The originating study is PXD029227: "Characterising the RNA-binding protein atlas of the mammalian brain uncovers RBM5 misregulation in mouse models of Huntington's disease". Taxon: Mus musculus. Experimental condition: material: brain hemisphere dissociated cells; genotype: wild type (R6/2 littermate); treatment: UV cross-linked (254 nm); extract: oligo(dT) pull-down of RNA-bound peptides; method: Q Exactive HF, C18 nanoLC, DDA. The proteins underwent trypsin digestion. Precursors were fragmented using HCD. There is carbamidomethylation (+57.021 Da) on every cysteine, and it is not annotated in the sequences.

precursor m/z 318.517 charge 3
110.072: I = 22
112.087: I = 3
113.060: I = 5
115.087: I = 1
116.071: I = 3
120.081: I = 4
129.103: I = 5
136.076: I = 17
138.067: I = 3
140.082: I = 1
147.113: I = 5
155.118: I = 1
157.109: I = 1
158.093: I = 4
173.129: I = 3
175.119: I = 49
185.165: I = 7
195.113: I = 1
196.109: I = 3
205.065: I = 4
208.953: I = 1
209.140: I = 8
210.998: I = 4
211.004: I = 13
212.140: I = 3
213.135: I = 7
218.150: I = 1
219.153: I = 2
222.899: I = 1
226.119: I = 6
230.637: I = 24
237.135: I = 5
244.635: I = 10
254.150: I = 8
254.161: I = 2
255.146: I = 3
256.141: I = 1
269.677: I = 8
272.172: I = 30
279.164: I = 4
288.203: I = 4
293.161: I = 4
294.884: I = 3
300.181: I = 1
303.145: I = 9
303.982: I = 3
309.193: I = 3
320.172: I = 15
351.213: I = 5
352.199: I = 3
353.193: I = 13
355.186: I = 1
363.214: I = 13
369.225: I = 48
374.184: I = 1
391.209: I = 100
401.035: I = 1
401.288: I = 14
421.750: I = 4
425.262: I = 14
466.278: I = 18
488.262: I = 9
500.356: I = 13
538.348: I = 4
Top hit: YRAPPPPR
Match probability: 0.99
Modifications: none | Elemental formula: C44H68N14O10 | Monoisotopic mass: 952.5243 Da | Share of listed intensity explained: 59% | Cleavages seen: 6 of 7 | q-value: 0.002 | Protein: Large ribosomal subunit protein mL64 (Gadd45gip1, Q9CR59) | Residues: 25-32 | Protein's organism: Mus musculus | Neutral mass: 952.529 Da | Stretches of unproven order: Y1-R2
Peak assignments: imm R-NH3 112.087, imm Y 136.076, y1-H2O+ 157.109, y1-NH3+ 158.093, y1+ 175.119, int. PP 195.113, b3++ 196.109, b4++ 244.635, y2-H2O+ 254.161, y2-NH3+ 255.146, y2+ 272.172, b5++ 293.161, b2-NH3+ 303.145, b2+ 320.172, y3-H2O+ 351.213, y3-NH3+ 352.199, a3+ 363.214, y3+ 369.225, b3-NH3+ 374.184, b3+ 391.209, y4+ 466.278, b4+ 488.262